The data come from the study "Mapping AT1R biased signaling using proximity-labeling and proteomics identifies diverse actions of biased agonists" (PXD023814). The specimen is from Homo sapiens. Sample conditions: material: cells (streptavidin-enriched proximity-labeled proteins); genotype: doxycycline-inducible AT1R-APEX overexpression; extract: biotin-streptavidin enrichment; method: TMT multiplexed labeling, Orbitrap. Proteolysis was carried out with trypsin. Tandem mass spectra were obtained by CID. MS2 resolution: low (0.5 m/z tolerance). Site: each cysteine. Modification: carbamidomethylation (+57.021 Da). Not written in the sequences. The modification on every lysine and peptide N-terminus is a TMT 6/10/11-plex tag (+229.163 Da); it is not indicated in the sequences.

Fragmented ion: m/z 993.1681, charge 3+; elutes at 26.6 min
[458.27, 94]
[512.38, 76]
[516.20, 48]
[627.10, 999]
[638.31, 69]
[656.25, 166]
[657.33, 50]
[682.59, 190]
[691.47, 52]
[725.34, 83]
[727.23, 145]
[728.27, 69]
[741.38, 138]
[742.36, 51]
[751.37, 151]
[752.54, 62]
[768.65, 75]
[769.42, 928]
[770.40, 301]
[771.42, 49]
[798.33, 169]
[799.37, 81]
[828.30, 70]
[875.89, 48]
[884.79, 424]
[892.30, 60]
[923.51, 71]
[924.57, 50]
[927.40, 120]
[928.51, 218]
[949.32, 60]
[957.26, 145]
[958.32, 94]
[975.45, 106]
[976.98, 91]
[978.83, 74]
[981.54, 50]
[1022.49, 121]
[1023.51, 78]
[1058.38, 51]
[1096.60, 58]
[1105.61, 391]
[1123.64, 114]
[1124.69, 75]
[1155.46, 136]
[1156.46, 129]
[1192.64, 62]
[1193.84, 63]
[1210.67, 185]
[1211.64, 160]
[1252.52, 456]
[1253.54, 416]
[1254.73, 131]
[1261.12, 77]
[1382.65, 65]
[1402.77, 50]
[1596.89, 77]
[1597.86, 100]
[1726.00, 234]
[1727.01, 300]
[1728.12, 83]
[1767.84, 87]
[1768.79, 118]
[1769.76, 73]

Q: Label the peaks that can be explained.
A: y6 (727.23), y7 +A (798.33), y8 +E (927.40), y9 +M (1058.38), y10 +P (1155.46), y11 +P (1252.52), y11²⁺ (627.10), y12²⁺ +E (691.47), y16 (1767.84), y16²⁺ (884.79), y18²⁺ +TS (978.83), b2 +DL (458.27), b4 +PT (656.25), b5 +I (769.42), b7 +PG (923.51), b8 +V (1022.49), b9 +T (1123.64), b10 +S (1210.67), b14 (1596.89), b4-H2O (638.31), b5-H2O (751.37), b10-H2O (1192.64), b13²⁺ or a5 (741.38), b4 iso1 (657.33), y6 iso1 (728.27), b5-H2O iso1 (752.54), b5 iso1 (770.40), y7 iso1 (799.37), b7 iso1 (924.57), b8 iso1 (1023.51), b9 iso1 (1124.69), b10 iso1 (1211.64), y11 iso1 (1253.54), y16 iso1 (1768.79)

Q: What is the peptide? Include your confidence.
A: DLPTIPGVTSPSSDEPPMEASQSHLR - 0.99

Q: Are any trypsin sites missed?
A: None were missed.

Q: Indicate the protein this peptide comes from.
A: Eukaryotic translation initiation factor 4E-binding protein 1 (EIF4EBP1, Q13541), residues 74 to 99.